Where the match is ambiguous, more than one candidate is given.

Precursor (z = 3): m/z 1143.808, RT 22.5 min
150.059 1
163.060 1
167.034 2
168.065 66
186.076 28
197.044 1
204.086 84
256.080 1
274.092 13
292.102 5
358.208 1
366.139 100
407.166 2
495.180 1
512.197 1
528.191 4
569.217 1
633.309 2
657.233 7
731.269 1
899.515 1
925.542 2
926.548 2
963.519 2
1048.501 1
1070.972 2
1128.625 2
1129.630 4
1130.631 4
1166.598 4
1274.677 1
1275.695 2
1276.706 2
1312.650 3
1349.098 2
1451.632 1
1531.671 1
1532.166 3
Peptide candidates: unassigned
Observed mass: 3428.402 Da

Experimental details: Proteolytic enzyme: trypsin. Dissociation method: HCD.